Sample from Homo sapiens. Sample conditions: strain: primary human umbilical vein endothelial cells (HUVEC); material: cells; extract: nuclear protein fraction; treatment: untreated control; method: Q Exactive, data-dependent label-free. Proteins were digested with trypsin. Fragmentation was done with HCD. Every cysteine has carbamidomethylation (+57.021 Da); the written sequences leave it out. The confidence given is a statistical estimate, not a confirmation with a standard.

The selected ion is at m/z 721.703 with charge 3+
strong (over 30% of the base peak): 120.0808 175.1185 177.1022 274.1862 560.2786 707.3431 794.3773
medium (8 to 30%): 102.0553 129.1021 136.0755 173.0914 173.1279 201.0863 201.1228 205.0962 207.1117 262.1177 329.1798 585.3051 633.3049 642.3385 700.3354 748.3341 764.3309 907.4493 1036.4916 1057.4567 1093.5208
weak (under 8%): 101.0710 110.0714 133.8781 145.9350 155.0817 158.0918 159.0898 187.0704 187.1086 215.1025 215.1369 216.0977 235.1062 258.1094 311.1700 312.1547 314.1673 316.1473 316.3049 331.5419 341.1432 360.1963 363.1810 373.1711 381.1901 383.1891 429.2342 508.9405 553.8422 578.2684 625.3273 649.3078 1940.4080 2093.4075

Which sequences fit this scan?
1. AELSQLISDLGELSFGNDVR: confident, 99%

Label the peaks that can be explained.
y1 175.1185
y2 274.1862
y5 560.2786
y6 707.3431
y7 794.3773
y8 907.4493
y9 1036.4916
y10 1093.5208
b2 201.0863
b3 314.1673
b6 642.3385
y1-NH3 158.0918
b4-H2O 383.1891
b6-NH3 625.3273
a2 173.0914
int LS-CO 173.1279
int FG-CO 177.1022
int GE 187.0704
int DV-CO 187.1086
int LS 201.1228
int FG 205.0962
int SF-CO 207.1117
int DV 215.1025
int SQ 216.0977
int SF 235.1062
int LSQ-H2O 311.1700
int ISD 316.1473
int LSQ 329.1798
int SDLG 373.1711
int LISD 429.2342
Imm-Q 101.0710
Imm-E 102.0553
Imm-F 120.0808